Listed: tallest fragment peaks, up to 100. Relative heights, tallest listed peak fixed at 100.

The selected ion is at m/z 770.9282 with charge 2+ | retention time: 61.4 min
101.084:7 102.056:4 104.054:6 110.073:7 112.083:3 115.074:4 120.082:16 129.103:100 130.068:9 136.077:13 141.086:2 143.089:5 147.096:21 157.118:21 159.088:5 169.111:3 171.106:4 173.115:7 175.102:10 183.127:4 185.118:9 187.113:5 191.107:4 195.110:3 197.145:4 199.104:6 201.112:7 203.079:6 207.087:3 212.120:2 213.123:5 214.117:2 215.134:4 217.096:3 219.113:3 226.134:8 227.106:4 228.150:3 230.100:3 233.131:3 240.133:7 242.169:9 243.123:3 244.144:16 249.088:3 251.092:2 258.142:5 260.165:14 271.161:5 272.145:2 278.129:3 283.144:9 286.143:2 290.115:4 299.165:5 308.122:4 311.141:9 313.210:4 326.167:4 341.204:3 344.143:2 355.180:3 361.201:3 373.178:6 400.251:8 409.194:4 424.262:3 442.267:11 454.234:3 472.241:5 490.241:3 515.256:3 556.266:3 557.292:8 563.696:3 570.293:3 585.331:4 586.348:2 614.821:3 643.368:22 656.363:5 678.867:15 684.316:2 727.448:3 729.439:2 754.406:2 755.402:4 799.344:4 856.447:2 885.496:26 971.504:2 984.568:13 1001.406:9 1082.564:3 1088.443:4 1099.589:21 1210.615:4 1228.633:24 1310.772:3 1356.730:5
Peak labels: 586.348 y4, 643.368 y5 +G, 885.496 y7 +IE, 984.568 y8 +V, 1099.589 y9 +D, 1228.633 y10 +E, 614.821 y10++, 1356.730 y11 +K, 678.867 y11++, 442.267 b4, 557.292 b5 +D, 656.363 b6 +V, 129.103 y1-H2O, 754.406 y6-H2O, 1082.564 y9-NH3, 1210.615 y10-H2O, 344.143 internal-EDV, 472.241 internal-KEDV, 102.056 imm(E)
Proposed peptides:
#1 ALKEDVIEGWRPK: 0.99
Molecular formula: C70H113N19O20 | Calculated mass: 1539.8409 Da | Precursor mass error: +0.6 ppm | Matched intensity: 39% | Bond coverage: 7 of 12 | Measured neutral mass: 1539.842 Da

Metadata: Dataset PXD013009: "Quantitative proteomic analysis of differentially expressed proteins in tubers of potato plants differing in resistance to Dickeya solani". This sample is of Solanum tuberosum origin. Recorded for this sample: material: tuber tissue. Protein digestion was performed with trypsin. The spectra were recorded on Q Exactive.